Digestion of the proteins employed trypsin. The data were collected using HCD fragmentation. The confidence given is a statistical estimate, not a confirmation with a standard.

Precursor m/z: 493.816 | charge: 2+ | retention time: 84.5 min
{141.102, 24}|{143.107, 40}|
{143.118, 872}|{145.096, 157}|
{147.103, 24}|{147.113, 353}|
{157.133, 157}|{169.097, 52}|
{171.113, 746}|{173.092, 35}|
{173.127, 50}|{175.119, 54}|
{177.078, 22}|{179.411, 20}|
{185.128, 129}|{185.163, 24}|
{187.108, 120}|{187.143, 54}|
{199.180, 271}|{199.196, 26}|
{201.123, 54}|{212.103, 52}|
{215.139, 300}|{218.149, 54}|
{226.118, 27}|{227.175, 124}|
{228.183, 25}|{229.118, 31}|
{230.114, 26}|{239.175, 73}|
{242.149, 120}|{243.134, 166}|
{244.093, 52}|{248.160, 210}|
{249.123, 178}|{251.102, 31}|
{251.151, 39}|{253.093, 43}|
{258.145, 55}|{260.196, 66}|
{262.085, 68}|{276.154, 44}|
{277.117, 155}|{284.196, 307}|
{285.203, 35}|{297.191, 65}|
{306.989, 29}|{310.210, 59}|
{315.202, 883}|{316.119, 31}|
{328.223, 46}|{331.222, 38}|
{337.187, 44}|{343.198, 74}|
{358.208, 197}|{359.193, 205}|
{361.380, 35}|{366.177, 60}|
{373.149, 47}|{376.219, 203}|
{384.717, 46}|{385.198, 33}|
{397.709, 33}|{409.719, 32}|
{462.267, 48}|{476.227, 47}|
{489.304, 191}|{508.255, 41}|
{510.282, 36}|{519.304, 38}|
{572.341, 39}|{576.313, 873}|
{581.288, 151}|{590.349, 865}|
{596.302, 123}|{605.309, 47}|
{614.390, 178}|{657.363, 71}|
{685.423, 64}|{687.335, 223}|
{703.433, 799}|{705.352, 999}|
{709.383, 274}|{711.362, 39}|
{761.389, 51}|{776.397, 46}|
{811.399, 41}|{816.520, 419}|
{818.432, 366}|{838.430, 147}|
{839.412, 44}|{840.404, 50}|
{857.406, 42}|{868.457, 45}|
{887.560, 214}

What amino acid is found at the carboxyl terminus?
That is lysine (K).

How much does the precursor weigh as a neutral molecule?
Take the m/z, subtract 1.00728, multiply what remains by 2, and you get 985.617 Da.

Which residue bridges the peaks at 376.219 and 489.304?
Measured gap 113.085 versus residue mass 113.084: a match to leucine or isoleucine (L/I).

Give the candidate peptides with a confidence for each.
1. VAILTIQTK - confident

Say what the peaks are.
143.12 (a(2)); 147.11 (y(1)); 171.11 (b(2)); 248.16 (y(2)); 284.20 (b(3)); 310.21 (internal-ILT-H2O); 328.22 (internal-ILT); 343.20 (internal-TIQ); 358.21 (y(3)-H2O); 359.19 (y(3)-NH3); 376.22 (y(3)); 489.30 (y(4)); 572.34 (y(5)-H2O); 590.35 (y(5)); 685.42 (y(6)-H2O); 703.43 (y(6)); 816.52 (y(7)); 887.56 (y(8))
Another precursor seems to contribute: GLIEGGFPAK (2+, m/z 494.78): 218.15 (y(2)); 315.20 (y(3)); 462.27 (y(4)); 576.31 (y(6)); 705.35 (y(7))